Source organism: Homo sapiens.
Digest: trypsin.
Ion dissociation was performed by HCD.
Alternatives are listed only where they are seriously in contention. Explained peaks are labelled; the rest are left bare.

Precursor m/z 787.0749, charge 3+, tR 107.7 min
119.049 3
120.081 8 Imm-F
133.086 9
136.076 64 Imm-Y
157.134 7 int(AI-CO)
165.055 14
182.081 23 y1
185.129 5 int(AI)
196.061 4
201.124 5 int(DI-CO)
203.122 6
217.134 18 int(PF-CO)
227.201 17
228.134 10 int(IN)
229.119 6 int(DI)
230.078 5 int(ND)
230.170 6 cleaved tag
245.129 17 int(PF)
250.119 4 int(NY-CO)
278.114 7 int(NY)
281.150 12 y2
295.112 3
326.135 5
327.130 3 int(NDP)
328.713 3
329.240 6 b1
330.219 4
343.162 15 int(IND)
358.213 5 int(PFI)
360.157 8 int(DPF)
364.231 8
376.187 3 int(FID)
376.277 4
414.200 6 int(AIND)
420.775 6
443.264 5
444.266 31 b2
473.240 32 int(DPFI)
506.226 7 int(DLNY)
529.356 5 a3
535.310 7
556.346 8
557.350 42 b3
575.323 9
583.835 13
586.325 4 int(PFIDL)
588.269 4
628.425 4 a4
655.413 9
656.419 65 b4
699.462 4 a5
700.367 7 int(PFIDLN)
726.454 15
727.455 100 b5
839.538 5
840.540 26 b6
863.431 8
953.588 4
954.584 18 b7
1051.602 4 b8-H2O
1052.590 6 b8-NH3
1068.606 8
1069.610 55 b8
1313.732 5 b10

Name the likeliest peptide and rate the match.
[+229.1629]-VDIVAINDPFIDLNYM[+15.9949]VY [very strong]

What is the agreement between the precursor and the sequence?
Taking 787.0746 as the calculated m/z, the error equals +0.4 ppm.

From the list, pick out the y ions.
y1 and y2.

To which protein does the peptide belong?
Glyceraldehyde-3-phosphate dehydrogenase (GAPDH, P04406), residues 28 to 45.